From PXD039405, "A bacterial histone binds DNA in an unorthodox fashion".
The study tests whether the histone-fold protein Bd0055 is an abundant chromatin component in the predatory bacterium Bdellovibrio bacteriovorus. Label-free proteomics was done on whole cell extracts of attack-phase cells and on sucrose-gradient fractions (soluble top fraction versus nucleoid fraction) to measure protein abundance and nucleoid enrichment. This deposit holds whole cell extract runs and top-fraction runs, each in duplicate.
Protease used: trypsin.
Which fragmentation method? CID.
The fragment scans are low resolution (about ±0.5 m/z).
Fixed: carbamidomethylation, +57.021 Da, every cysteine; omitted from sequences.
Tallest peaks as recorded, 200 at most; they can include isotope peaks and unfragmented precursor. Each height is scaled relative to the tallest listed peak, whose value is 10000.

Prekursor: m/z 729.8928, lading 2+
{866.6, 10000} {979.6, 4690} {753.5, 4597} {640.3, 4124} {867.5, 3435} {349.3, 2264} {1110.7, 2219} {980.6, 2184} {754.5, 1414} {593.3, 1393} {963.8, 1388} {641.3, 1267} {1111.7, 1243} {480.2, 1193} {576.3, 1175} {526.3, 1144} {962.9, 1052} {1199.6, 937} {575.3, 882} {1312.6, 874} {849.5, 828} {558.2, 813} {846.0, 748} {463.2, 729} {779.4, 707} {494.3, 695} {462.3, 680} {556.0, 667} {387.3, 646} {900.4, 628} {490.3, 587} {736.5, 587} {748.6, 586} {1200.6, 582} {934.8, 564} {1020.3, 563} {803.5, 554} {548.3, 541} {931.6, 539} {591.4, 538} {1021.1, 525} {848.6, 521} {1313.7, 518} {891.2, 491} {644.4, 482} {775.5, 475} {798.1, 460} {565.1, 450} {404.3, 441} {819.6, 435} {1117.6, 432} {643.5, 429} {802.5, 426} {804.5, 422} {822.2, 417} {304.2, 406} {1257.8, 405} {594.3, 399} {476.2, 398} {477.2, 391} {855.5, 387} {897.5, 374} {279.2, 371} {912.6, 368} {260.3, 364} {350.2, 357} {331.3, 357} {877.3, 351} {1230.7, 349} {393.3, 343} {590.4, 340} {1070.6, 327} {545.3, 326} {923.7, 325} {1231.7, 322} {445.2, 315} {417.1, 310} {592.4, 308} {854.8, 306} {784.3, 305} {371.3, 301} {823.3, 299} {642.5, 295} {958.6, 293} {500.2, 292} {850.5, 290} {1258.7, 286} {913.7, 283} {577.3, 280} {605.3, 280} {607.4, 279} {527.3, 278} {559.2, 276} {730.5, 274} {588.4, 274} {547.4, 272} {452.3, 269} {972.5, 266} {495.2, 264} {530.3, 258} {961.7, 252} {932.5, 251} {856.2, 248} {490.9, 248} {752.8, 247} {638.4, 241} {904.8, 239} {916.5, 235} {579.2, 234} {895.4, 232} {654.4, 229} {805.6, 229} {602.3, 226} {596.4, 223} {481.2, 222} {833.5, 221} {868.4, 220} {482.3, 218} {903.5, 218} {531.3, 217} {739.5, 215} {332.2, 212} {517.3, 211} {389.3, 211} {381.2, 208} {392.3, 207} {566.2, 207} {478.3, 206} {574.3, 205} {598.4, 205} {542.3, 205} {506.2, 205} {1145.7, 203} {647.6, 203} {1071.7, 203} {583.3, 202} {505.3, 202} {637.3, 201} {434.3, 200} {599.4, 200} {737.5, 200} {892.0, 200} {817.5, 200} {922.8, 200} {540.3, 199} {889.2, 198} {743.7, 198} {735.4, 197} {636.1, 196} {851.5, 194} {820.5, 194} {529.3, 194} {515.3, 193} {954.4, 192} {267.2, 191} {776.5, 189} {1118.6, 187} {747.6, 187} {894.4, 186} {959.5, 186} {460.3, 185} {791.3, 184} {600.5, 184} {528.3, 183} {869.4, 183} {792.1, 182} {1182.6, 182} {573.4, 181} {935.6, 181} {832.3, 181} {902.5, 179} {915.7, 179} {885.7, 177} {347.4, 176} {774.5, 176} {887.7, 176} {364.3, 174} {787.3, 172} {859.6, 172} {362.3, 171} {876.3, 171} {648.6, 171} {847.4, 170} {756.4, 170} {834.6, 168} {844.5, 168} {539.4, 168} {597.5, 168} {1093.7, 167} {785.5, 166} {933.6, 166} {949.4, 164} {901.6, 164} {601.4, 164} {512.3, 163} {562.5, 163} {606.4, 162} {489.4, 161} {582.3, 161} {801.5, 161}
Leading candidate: SNFMILINHELK (firm)
Modifications: none
Molecular formula: C66H107N17O18S
Matched intensity: 51%
Cleavages seen: 10 of 11
Peak labels:
ion	m/z
y2	260.3
y3	389.3
y4	526.3
y5	640.3
y6	753.5
y7	866.6
y8	979.6
y9	1110.7
y10	1257.8
b3	349.3
b4	480.2
b5	593.3
b9	1070.6
b10	1199.6
b11	1312.6
y7-NH3	849.5
b4-H2O	462.3
b4-NH3	463.2
b5-H2O	575.3
b5-NH3	576.3
b3 13C	350.2
b4 13C	481.2
y4 13C	527.3
b5-NH3 13C	577.3
b5 13C	594.3
y5 13C	641.3
y6 13C	754.5
y7-NH3 13C	850.5
y7 13C	867.5
y8 13C	980.6
b9 13C	1071.7
y9 13C	1111.7
b10 13C	1200.6
y10 13C	1258.7
b11 13C	1313.7